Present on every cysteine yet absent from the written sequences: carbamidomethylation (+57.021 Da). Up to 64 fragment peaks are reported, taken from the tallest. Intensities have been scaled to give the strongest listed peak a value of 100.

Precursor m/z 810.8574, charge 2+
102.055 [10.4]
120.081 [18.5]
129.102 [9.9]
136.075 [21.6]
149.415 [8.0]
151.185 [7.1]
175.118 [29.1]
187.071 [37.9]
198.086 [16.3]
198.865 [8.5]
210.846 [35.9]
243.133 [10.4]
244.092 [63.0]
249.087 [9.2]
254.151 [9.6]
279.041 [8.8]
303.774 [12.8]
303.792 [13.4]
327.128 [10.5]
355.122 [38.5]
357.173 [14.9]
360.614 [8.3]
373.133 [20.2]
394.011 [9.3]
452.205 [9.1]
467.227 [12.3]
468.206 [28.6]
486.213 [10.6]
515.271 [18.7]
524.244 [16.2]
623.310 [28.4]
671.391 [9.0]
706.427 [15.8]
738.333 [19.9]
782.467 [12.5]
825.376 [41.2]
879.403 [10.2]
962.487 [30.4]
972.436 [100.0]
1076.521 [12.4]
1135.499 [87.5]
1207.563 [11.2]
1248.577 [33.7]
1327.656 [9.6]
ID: EGGELYFSDVYADR
How sure: secure, 99%
Other contenders: none in contention
Chemical formula: C72H101N17O26; Calculated monoisotopic mass: 1619.7104 Da; Precursor mass error: -6.2 ppm; Source protein: Arsenite methyltransferase (LOC116304912, A0A6P8IX11); Location: 184-197
Assigned peaks: y(1) (175.118); y(4) (524.244); y(5) (623.310); y(6) (738.333); y(7) (825.376); y(8) (972.436); y(9) (1135.499); y(10) (1248.577); b(2) (187.071); b(3) (244.092); b(4) (373.133); b(5) (486.213); b(4)-H2O (355.122); b(5)-H2O (468.206); a(1) (102.055); int(EL) (243.133); int(GGEL) (357.173); imm. F (120.081); imm. Y (136.075)

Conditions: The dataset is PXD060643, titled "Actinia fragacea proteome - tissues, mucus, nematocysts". The sample derives from Actinia fragacea. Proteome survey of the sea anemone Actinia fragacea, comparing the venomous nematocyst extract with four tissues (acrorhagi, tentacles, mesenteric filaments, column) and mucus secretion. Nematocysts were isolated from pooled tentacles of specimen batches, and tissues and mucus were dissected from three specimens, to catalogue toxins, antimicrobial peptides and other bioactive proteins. The proteins had been digested by trypsin. The instrument was Q Exactive HF, and the fragmentation method was HCD.